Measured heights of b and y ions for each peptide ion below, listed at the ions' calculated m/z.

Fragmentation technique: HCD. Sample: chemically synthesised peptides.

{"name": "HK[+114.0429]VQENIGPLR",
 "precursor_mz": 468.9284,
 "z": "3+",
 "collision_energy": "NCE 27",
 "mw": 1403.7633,
 "MZ": [175.119,193.132,221.642,278.184,288.203,304.169,368.690,380.204,385.256,425.712,442.277,463.756,479.272,482.254,510.765,555.361,607.331,669.404,736.374,798.447,850.417],
 "ab": [700,400,200,200,300,200,500,300,2099,1300,9999,100,300,700,100,2500,600,1100,900,500,1700],
 "annotation": ["y(1)+","y(3)++","y(4)++","y(5)++","y(2)+","b(4)++","b(5)++","b(2)+","y(3)+","b(6)++","y(4)+","y(8)++","b(3)+","b(7)++","b(8)++","y(5)+","b(4)+","y(6)+","b(5)+","y(7)+","b(6)+"]}

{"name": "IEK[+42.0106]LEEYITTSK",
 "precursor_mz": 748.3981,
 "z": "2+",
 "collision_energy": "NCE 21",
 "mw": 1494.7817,
 "MZ": [147.113,234.145,243.134,335.193,413.239,436.240,526.324,542.282,549.324,627.335,655.366,691.856,712.388,784.409,841.430,947.472,970.473,1060.556,1083.557,1161.604,1253.662,1382.705],
 "ab": [300,800,2300,1200,7201,2900,2199,200,1100,9999,900,3000,1600,700,2700,1100,7001,1200,7001,400,4299,200],
 "annotation": ["y(1)+","y(2)+","b(2)+","y(3)+","b(3)+","y(4)+","b(4)+","y(9)++","y(5)+","y(10)++","b(5)+","y(11)++","y(6)+","b(6)+","y(7)+","b(7)+","y(8)+","b(8)+","y(9)+","b(9)+","y(10)+","y(11)+"]}

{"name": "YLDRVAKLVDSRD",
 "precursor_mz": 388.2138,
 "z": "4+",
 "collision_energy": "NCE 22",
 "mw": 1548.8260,
 "MZ": [277.155,352.682,377.178,386.891,425.233,452.248,462.928,492.205,591.273,704.357],
 "ab": [200,200,600,500,5497,100,9999,1000,400,100],
 "annotation": ["b(2)+","y(6)++","y(3)+","y(10)+++","y(11)+++","y(8)++","y(12)+++","y(4)+","y(5)+","y(6)+"]}

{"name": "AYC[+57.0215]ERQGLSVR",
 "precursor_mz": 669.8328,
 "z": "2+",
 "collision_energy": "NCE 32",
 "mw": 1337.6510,
 "MZ": [175.119,235.108,274.187,361.219,395.138,408.246,472.767,531.325,552.783,634.314,659.383,680.282,978.446,1065.478,1164.547],
 "ab": [9999,1999,1100,2199,1999,5200,1800,3200,800,800,4799,2300,2199,2400,4299],
 "annotation": ["y(1)+","b(2)+","y(2)+","y(3)+","b(3)+","y(7)++","y(8)++","y(5)+","y(9)++","y(10)++","y(6)+","b(5)+","b(8)+","b(9)+","b(10)+"]}

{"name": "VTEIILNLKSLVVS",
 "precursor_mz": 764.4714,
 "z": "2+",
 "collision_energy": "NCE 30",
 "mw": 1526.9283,
 "MZ": [106.050,201.123,205.118,304.187,330.166,443.250,512.824,556.334,612.882,632.398,669.418,745.482,783.461,859.525,896.545,972.609,1024.640,1085.693,1111.672,1198.777,1224.756,1323.825,1327.820],
 "ab": [721,4638,9999,515,8969,9481,309,7421,412,2268,3401,1134,2165,2578,3093,3401,928,2578,3608,619,4433,4226,309],
 "annotation": ["y(1)+","b(2)+","y(2)+","y(3)+","b(3)+","b(4)+","b(9)++","b(5)+","b(11)++","y(6)+","b(6)+","y(7)+","b(7)+","y(8)+","b(8)+","y(9)+","b(9)+","y(10)+","b(10)+","y(11)+","b(11)+","b(12)+","y(12)+"]}

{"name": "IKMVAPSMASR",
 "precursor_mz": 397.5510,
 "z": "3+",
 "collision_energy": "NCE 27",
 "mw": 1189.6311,
 "MZ": [167.098,175.119,232.618,242.186,262.151,272.170,320.696,324.660,333.188,360.179,373.227,464.229,472.295,539.281,543.332,551.261,648.313,719.350,727.417,818.419,858.458],
 "ab": [200,2199,400,1000,1999,300,300,5898,8598,200,500,7001,700,1500,3000,9999,4899,600,1100,500,100],
 "annotation": ["y(3)++","y(1)+","y(4)++","b(2)+","y(2)+","b(5)++","b(6)++","y(6)++","y(3)+","y(7)++","b(3)+","y(4)+","b(4)+","y(10)++","b(5)+","y(5)+","y(6)+","y(7)+","b(7)+","y(8)+","b(8)+"]}

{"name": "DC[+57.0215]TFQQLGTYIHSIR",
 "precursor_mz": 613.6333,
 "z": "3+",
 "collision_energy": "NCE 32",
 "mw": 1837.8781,
 "MZ": [175.119,256.651,276.065,288.203,313.193,375.235,377.113,394.724,445.248,473.759,512.294,524.181,530.301,594.330,625.378,652.240,658.359,731.894,780.298,782.418,788.441,889.489,946.510,1059.595,1187.653],
 "ab": [4626,1343,6865,1343,746,5820,2986,1642,1045,4924,9550,298,3879,1940,4626,448,2239,2837,448,2387,3730,2090,9999,4328,2387],
 "annotation": ["y(1)+","y(4)++","b(2)+","y(2)+","y(5)++","y(3)+","b(3)+","y(6)++","y(7)++","y(8)++","y(4)+","b(4)+","y(9)++","y(10)++","y(5)+","b(5)+","y(11)++","y(12)++","b(6)+","y(13)++","y(6)+","y(7)+","y(8)+","y(9)+","y(10)+"]}

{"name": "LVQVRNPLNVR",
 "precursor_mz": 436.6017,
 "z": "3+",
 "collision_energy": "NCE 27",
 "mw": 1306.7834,
 "MZ": [175.119,213.160,299.687,356.709,388.230,434.759,484.293,548.323,567.343,597.857,598.367,710.431],
 "ab": [200,600,200,300,500,1000,3501,9999,100,2900,1899,200],
 "annotation": ["y(1)+","b(2)+","y(5)++","y(6)++","y(3)+","y(7)++","y(8)++","y(9)++","b(10)++","y(10)++","y(5)+","b(6)+"]}

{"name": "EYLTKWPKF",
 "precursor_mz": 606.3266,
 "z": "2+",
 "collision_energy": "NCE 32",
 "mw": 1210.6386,
 "MZ": [166.086,293.113,294.181,391.234,460.274,523.787,541.805,577.313,705.408,806.456,919.540],
 "ab": [5000,7997,4299,9999,1999,2800,3200,5698,2900,8798,6899],
 "annotation": ["y(1)+","b(2)+","y(2)+","y(3)+","y(7)++","b(8)++","y(8)++","y(4)+","y(5)+","y(6)+","y(7)+"]}

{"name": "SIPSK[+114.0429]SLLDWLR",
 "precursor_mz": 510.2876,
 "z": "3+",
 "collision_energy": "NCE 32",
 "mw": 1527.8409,
 "MZ": [175.119,201.123,237.645,288.203,314.177,351.700,474.282,572.827,589.309,616.343,627.346,664.870,702.393,815.477,902.509,1144.647,1231.679,1241.652],
 "ab": [1000,2199,100,900,200,200,3899,700,5600,1000,1700,9999,2900,1400,3300,800,1300,200],
 "annotation": ["y(1)+","b(2)+","y(3)++","y(2)+","b(5)++","y(5)++","y(3)+","y(8)++","y(4)+","y(9)++","b(5)+","y(10)++","y(5)+","y(6)+","y(7)+","y(8)+","y(9)+","b(10)+"]}

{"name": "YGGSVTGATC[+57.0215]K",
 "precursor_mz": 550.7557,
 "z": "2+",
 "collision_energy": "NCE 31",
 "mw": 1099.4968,
 "MZ": [147.113,221.092,278.114,307.143,365.146,368.687,408.191,464.214,479.228,536.250,565.262,637.297,736.366,823.398,880.419,937.441],
 "ab": [1400,4299,1899,1800,1400,100,1999,300,800,4599,200,9999,3401,1800,4699,7699],
 "annotation": ["y(1)+","b(2)+","b(3)+","y(2)+","b(4)+","y(7)++","y(3)+","b(5)+","y(4)+","y(5)+","b(6)+","y(6)+","y(7)+","y(8)+","y(9)+","y(10)+"]}